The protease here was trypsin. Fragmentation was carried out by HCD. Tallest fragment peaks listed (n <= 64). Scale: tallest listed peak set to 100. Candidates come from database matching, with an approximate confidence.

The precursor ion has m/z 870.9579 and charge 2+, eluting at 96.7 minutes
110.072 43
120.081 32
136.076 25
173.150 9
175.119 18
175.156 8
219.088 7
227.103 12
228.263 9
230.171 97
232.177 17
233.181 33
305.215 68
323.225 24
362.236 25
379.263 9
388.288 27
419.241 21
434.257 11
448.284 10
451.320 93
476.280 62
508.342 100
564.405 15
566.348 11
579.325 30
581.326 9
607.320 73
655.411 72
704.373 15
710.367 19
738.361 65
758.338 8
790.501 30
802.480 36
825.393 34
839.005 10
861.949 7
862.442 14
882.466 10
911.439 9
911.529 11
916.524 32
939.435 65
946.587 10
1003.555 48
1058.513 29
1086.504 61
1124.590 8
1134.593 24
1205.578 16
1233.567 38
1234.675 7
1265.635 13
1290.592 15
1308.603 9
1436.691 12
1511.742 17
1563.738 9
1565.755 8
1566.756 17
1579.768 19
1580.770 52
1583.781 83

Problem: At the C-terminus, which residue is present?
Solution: K, lysine.

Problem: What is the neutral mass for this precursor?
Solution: 1739.901 Da, from (m/z − 1.00728) × 2.

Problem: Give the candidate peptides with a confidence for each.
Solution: [TMTpro]-GNMMSNFFGK[TMTpro] (prob. 99%)

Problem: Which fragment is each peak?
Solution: 120.081 -> imm F, 305.215 -> intact tag, 362.236 -> b1+, 448.284 -> a2+, 451.320 -> y1+, 476.280 -> b2+, 508.342 -> y2+, 579.325 -> a3+, 607.320 -> b3+, 655.411 -> y3+, 710.367 -> a4+, 738.361 -> b4+, 802.480 -> y4+, 825.393 -> b5+, 861.949 -> p-H2O++, 862.442 -> p-NH3++, 911.439 -> a6+, 916.524 -> y5+, 939.435 -> b6+, 1003.555 -> y6+, 1058.513 -> a7+, 1086.504 -> b7+, 1134.593 -> y7+, 1205.578 -> a8+, 1233.567 -> b8+, 1265.635 -> y8+, 1290.592 -> b9+

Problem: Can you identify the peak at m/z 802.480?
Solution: mz=802.480; ion=y4+; description=the last 4 residues (FFGK), charge 1+

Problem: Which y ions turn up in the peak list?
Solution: y1, y2, y3, y4, y5, y6, y7 and y8.